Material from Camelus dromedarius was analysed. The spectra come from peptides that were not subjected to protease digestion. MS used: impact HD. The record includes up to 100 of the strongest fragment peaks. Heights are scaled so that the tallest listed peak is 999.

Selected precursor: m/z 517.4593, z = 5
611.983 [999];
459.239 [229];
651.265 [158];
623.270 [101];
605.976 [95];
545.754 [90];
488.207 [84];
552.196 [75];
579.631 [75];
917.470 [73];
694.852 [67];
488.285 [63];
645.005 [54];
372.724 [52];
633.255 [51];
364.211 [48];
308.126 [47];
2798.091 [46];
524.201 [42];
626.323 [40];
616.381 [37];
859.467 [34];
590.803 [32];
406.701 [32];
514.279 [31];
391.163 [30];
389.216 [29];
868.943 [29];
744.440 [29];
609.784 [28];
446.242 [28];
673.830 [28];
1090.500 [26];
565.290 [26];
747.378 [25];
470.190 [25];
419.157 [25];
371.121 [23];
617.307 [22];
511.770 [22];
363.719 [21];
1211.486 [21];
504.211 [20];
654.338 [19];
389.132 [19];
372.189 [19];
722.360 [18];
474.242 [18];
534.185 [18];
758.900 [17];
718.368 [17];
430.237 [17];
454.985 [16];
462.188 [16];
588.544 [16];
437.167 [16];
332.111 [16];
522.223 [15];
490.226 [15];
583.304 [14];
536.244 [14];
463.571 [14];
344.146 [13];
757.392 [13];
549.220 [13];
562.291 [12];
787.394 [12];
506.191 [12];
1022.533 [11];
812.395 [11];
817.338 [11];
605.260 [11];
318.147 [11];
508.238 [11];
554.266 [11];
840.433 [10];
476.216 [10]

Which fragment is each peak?
611.983 (y17+++) | 651.265 (b6) | 623.270 (a6) | 579.631 (y16+++) | 917.470 (y17++) | 694.852 (y13++) | 488.285 (y5) | 645.005 (y18+++) | 372.724 (y7++) | 633.255 (b6-H2O) | 364.211 (y7-NH3++) | 308.126 (internal SGY) | 626.323 (y12++) | 616.381 (y6) | 859.467 (y8) | 590.803 (y11++) | 389.216 (y4) | 868.943 (y16++) | 744.440 (y7) | 446.242 (internal PGYK) | 747.378 (y21+++) | 470.190 (b5-H2O) | 511.770 (y9++) | 654.338 (internal PGYKHA) | 389.132 (internal DESG) | 372.189 (y4-NH3) | 758.900 (y14++) | 718.368 (y20+++) | 430.237 (y8++) | 437.167 (internal ESGY) | 332.111 (internal DES) | 583.304 (internal PGYKH) | 463.571 (y13+++) | 344.146 (b3) | 562.291 (y10++) | 1022.533 (y9) | 318.147 (internal PGY) | 840.433 (y15++)

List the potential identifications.
VDESGYVPGYKHAGTYDQKVQGGK
P(correct): 99%
Close rivals: none close

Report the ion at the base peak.
The peak at m/z 611.983 is y17+++: the last 17 residues (PGYKHAGTYDQKVQGGK), charge 3+.

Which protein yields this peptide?
Tubulin polymerization-promoting protein (Cadr_000003860, A0A5N4EBN2), residues 250 to 273.

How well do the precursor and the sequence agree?
Calculated m/z 517.4553 implies an error of +7.7 ppm.

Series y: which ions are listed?
y4, y5, y6, y7, y8, y9, y10, y11, y12, y13, y14, y15, y16, y17, y18, y20 and y21.